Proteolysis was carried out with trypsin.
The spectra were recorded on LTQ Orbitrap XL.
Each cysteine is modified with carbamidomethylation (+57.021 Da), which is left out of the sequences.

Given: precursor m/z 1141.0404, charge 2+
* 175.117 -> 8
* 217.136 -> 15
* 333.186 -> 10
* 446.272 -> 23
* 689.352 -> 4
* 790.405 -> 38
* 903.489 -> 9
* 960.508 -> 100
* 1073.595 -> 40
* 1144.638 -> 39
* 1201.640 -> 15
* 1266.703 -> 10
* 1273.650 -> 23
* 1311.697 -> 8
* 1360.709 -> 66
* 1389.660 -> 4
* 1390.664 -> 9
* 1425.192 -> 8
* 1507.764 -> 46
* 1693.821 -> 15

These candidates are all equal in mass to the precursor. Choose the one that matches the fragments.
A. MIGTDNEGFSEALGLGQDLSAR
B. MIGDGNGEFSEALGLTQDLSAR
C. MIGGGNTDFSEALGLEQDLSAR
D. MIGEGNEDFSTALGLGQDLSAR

B, peptide MIGDGNGEFSEALGLTQDLSAR. Matches among the b and y ions: 4 for A, 13 for B, 4 for C and 5 for D.

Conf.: near certain
Labelled peaks: 175.117 = y(1), 217.136 = a(2), 333.186 = y(3), 446.272 = y(4), 689.352 = y(6), 790.405 = y(7), 903.489 = y(8), 960.508 = y(9), 1073.595 = y(10), 1144.638 = y(11), 1273.650 = y(12), 1360.709 = y(13), 1507.764 = y(14), 1693.821 = y(16)